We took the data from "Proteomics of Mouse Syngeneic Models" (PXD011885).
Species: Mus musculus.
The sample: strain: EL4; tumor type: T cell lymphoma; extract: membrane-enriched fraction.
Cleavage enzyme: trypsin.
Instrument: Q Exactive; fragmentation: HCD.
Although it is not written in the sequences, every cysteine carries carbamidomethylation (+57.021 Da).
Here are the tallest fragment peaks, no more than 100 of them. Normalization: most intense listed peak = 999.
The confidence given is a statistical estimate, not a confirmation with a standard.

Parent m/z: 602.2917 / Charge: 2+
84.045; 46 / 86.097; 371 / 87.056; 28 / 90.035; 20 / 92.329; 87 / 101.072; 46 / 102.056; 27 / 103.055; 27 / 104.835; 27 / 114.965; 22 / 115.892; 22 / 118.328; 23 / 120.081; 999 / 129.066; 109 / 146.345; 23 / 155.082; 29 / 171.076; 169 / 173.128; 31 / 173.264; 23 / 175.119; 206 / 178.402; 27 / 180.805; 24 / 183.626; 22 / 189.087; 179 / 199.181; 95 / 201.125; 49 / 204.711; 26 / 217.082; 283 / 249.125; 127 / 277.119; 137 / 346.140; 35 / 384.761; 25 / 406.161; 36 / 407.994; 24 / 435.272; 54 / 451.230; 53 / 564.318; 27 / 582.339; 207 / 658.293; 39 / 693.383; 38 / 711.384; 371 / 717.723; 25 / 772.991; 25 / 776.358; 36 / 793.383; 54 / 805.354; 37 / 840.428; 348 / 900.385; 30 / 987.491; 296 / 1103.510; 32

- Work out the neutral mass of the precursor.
  The value is 1202.569 Da, the product of (m/z − 1.00728) and 2.

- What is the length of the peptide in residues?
  It has 9 residues.

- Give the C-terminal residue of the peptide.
  R (arginine).

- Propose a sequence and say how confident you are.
  TDFEEFFLR
Assignment confidence: high, 99%

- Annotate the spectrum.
  120.08: imm. F
711.38: y5+
86.10: imm. L/I
840.43: y6+
987.49: y7+
217.08: b2+
582.34: y4+
175.12: y1+
189.09: a2+
277.12: internal FE
249.13: internal FE-CO
435.27: y3+
84.05: imm. E-H2O
406.16: internal FEE
346.14: b3-H2O+
102.06: imm. E

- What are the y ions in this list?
  y1, y3, y4, y5, y6 and y7.